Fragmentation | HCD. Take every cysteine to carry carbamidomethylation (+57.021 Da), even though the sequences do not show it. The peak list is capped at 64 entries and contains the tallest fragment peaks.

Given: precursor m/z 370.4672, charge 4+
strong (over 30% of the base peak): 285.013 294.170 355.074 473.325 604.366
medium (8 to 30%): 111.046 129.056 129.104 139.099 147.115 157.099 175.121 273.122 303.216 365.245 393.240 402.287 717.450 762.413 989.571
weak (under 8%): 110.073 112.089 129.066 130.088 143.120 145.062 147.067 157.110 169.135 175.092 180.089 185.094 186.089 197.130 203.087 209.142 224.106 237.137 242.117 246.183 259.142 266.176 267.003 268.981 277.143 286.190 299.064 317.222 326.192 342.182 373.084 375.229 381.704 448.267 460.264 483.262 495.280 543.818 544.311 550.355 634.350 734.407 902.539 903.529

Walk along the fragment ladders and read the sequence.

Precursor neutral mass is 1477.840 Da (m/z 370.4672, charge state 4+).

Reading the y ions from the C-terminus, with water plus a proton (19.018) as the start:
y1 175.121: +156.103 = R
y2 303.216: +128.095 = K
y3 402.287: +99.071 = V
y4 473.325: +71.038 = A
y5 604.366: +131.041 = M
y6 717.450: +113.084 = L/I
y8 902.539: +185.089 = a gap, perhaps A + N, or G + Q
y9 989.571: +87.032 = S
From the last y ion to the whole peptide (MH+): 489.28 = a gap of unknown composition

b ladder as read from the N-terminus, with a proton (1.007) as the base:
b2 294.170: +293.163 = a gap, perhaps H + R
b3 393.240: +99.070 = V
b? 634.350: +241.110 = a gap of unknown composition
b? 762.413: +128.063 = Q

Across the two ladders, b 393.240 to the complement of y 989.571: 97.04 = P
Across the two ladders, b 634.350 to the complement of y 902.539: 57.03 = G

Together the steps give {293.163}VPSGQLMAVKR, with each open stretch written as its mass. L stands for leucine or isoleucine, which have the same mass.

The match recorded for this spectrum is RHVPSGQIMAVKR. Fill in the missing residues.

RH accounts for the 293.163 gap (calc. 293.160).
Its calculated mass is 1477.830 Da, and the precursor gives 1477.840.

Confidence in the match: almost certain
Fragment assignments: 294.170 b2, 473.325 y4, 604.366 y5, 393.240 b3, 365.245 a3, 175.121 y1, 402.287 y3, 717.450 y6, 303.216 y2, 989.571 y9, 762.413 b7, 157.099 internal PS-CO, 273.122 internal SGQ, 237.137 b4-NH3++, 185.094 internal PS, 902.539 y8, 266.176 a2, 110.073 imm H, 495.280 y9++, 634.350 b6, 483.262 internal PSGQI, 186.089 internal GQ, 277.143 b2-NH3, 203.087 internal MA, 286.190 y2-NH3, 375.229 b3-H2O, 242.117 internal PSG, 112.089 imm R-NH3, 381.704 b7++, 157.110 y1-H2O, 224.106 internal PSG-H2O, 169.135 internal VP-CO, 543.818 y10++, 145.062 internal SG, 197.130 internal VP, 175.092 internal MA-CO